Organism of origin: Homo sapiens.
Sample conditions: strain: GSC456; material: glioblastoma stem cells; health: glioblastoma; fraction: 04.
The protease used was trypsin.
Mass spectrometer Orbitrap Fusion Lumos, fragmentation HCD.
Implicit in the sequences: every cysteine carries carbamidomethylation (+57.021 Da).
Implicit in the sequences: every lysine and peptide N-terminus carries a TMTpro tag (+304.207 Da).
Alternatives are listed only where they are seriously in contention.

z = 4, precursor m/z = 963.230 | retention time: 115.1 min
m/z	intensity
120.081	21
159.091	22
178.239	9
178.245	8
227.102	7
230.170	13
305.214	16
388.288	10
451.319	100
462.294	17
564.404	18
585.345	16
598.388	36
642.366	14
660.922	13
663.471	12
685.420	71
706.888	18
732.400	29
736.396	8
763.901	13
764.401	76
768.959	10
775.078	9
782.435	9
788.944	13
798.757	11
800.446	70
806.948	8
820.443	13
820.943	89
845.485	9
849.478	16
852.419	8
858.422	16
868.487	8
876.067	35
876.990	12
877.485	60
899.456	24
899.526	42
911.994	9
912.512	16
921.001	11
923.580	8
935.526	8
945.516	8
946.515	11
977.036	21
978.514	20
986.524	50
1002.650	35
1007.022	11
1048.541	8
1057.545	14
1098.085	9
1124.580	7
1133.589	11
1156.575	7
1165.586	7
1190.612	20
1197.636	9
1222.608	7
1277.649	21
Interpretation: KADM(ox)VNEDLLSDGTSENESGFWDSFK - almost certain
Modified residues: oxidation on M4 | Chemical formula: C149[13C]21H260N34[15N]6O58S | Theoretical neutral mass: 3848.8873 Da | Explained intensity: 63% | Bond coverage: 21 of 25 | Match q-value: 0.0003 | Species: Homo sapiens | Precursor neutral mass: 3848.891 Da | Residues whose order the peaks leave open: K1-D3, M4-V5, S15-E16
What each peak is: 120.081 [Imm-F], 159.091 [Imm-W], 305.214 [tag ion], 451.319 [y1], 462.294 [b3++], 585.345 [b5++], 598.388 [y2], 642.366 [b6++], 685.420 [y3], 706.888 [b7++], 764.401 [b8++], 782.435 [y4-H2O], 800.446 [y4], 820.943 [b9++], 868.487 [b10-H2O++], 877.485 [b10++], 911.994 [b11-H2O++], 921.001 [b11++], 923.580 [b3], 978.514 [b12++], 986.524 [y5], 1007.022 [b13++], 1048.541 [b14-H2O++], 1057.545 [b14++], 1133.589 [y6], 1156.575 [b16-H2O++], 1165.586 [b16++], 1190.612 [y7], 1222.608 [b17++], 1277.649 [y8]